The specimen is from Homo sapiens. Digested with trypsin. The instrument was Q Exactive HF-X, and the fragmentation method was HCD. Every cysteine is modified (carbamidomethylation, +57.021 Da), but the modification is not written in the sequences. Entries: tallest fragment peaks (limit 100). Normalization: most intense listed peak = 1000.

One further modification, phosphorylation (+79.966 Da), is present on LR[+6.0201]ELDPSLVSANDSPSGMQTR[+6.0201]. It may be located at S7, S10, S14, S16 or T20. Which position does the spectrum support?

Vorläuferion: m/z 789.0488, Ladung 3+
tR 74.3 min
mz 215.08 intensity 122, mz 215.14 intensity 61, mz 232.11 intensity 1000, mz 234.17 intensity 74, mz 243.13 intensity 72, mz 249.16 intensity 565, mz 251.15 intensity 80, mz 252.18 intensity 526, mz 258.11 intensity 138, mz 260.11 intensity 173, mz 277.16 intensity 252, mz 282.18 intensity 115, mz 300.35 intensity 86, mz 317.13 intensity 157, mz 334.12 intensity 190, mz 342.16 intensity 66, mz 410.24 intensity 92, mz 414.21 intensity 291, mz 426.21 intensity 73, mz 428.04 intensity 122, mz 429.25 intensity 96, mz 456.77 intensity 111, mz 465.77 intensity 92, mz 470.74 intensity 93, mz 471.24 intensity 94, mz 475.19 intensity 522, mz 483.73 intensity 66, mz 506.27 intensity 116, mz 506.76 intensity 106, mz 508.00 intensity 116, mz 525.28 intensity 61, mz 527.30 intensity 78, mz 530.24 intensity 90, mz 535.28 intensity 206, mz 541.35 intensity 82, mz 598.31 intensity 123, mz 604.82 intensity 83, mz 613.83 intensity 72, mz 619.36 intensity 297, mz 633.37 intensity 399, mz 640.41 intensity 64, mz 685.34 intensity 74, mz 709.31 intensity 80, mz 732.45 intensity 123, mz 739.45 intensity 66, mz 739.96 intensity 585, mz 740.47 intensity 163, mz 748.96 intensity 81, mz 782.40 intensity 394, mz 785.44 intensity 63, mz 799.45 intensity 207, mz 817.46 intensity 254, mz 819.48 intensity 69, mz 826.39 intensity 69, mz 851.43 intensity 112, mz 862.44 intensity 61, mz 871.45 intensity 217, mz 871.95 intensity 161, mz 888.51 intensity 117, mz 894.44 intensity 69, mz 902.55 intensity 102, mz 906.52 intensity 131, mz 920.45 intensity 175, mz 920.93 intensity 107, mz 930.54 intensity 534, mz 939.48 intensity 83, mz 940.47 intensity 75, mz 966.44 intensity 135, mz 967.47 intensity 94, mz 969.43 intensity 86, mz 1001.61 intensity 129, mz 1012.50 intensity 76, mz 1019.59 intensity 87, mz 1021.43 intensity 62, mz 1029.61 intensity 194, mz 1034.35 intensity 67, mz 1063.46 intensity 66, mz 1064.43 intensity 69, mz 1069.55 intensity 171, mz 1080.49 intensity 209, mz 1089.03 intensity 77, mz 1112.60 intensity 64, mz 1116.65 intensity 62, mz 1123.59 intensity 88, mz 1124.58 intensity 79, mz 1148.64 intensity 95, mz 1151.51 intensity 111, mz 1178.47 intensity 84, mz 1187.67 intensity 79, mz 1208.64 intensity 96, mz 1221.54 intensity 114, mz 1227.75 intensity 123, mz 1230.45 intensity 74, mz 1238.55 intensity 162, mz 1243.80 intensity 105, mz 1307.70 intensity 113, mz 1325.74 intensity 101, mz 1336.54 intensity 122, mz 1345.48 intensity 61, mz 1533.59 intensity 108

S14 bears the modification, and the peptide is LR[+6.0201]ELDPSLVSANDS[+79.9663]PSGMQTR[+6.0201]. The ion evidence from y6 at 685.34 and y7 at 782.40 matches a modified S14 and not a modification on S16. y8^2+ at 475.19, y10 at 1178.47 and b11 at 1187.67: consistent with S14, not with S10. Checked against y2 at 282.18, y5 at 598.31 and y7 at 782.40: S14 fits, no fit for T20.

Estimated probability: 0.99
Annotated peaks: [(282.18, "y2"), (410.24, "y3"), (598.31, "y5"), (685.34, "y6"), (782.40, "y7"), (475.19, "y8^2+"), (1064.43, "y9"), (1178.47, "y10"), (1336.54, "y12"), (633.37, "b5"), (817.46, "b7"), (930.54, "b8"), (465.77, "b8^2+"), (1029.61, "b9"), (1116.65, "b10"), (1187.67, "b11"), (851.43, "y8-H3PO4"), (426.21, "y8-H3PO4^2+"), (966.44, "y9-H3PO4"), (483.73, "y9-H3PO4^2+"), (1080.49, "y10-H3PO4"), (1151.51, "y11-H3PO4"), (1238.55, "y12-H3PO4"), (799.45, "b7-H2O"), (456.77, "b8-H2O^2+"), (969.43, "b18-H2O^2+"), (1001.61, "a9"), (317.13, "internal-GMQ")]